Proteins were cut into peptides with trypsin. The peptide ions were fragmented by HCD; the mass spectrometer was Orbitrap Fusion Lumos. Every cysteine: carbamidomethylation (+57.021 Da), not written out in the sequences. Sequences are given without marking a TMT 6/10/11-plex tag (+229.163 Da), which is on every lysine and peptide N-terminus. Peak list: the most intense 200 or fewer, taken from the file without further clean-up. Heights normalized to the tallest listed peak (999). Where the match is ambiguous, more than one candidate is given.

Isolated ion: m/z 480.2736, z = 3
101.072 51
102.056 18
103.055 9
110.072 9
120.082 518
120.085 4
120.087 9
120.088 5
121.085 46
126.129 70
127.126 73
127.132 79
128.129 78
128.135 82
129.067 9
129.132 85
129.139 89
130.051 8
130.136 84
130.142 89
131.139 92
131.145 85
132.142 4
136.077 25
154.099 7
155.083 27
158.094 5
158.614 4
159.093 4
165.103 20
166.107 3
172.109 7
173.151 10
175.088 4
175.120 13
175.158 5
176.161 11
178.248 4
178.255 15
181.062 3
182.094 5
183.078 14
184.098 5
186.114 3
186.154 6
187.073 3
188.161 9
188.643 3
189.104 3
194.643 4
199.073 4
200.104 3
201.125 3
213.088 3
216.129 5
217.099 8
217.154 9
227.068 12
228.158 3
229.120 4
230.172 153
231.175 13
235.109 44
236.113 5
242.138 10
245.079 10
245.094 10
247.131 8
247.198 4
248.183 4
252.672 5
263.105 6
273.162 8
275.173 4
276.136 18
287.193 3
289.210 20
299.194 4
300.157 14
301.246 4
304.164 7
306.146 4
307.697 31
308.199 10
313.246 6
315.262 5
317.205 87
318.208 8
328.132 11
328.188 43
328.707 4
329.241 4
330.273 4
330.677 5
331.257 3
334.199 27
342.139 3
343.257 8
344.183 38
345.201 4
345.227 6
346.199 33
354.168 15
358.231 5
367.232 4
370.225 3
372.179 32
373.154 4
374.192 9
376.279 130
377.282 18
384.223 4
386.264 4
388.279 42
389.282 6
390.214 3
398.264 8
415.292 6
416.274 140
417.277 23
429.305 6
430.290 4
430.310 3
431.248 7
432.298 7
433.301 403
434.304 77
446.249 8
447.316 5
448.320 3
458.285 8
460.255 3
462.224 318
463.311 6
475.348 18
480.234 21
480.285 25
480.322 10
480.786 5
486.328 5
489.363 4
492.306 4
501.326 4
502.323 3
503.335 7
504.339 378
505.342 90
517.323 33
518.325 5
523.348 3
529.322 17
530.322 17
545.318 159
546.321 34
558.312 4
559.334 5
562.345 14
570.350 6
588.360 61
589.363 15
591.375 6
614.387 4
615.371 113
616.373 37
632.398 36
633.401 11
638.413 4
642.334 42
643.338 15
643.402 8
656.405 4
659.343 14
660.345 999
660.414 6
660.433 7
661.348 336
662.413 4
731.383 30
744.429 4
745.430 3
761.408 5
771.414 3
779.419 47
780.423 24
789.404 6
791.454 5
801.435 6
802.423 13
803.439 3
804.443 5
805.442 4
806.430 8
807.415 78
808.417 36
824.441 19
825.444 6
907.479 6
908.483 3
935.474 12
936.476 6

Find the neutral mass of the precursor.
1437.799 Da, obtained as 3 × (m/z − 1.00728).

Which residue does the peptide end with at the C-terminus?
The residue is lysine (K).

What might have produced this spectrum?
SVEDFQAGK
Confidence: 0.99

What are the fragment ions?
- Q immonium, 101.072
- E immonium, 102.056
- F immonium, 120.082
- tag reporter, 126.129
- tag reporter, 127.126
- tag reporter, 127.132
- tag reporter, 128.129
- tag reporter, 128.135
- int(AG), 129.067
- tag reporter, 129.132
- tag reporter, 129.139
- tag reporter, 130.136
- tag reporter, 130.142
- tag reporter, 131.139
- tag reporter, 131.145
- tag reporter iso1, 132.142
- int(QA-CO), 172.109
- y1++, 188.643
- int(QA), 200.104
- int(VE-CO), 201.125
- y2++, 217.154
- int(ED-H2O), 227.068
- int(VE), 229.120
- whole tag, 230.172
- whole tag iso1, 231.175
- int(DF-CO), 235.109
- int(DF-CO) iso1, 236.113
- int(ED), 245.079
- y3++, 252.672
- int(DF), 263.105
- int(FQ), 276.136
- a1, 289.210
- b1, 317.205
- b1 iso1, 318.208
- y1, 376.279
- y1 iso1, 377.282
- a2, 388.279
- a2 iso1, 389.282
- b2-H2O, 398.264
- y2-H2O, 415.292
- b2, 416.274
- b2 iso1, 417.277
- y2, 433.301
- y2 iso1, 434.304
- y3-H2O, 486.328
- y3, 504.339
- y3 iso1, 505.342
- a3, 517.323
- a3 iso1, 518.325
- b3, 545.318
- b3 iso1, 546.321
- y4-H2O, 614.387
- y4-NH3, 615.371
- y4-NH3 iso1, 616.373
- y4, 632.398
- y4 iso1, 633.401
- b4-H2O, 642.334
- b4-H2O iso1, 643.338
- b4, 660.345
- b4 iso1, 661.348
- a5, 779.419
- a5 iso1, 780.423
- b5-H2O, 789.404
- b5, 807.415
- b5 iso1, 808.417
- a6, 907.479
- a6 iso1, 908.483
- b6, 935.474
- b6 iso1, 936.476

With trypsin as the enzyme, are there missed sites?
No missed cleavages.

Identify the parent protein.
Aspartyl/glutamyl-tRNA(Asn/Gln) amidotransferase subunit B (gatB, B8FXM2), residues 438 to 446.

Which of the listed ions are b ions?
b1, b2, b3, b4, b5 and b6.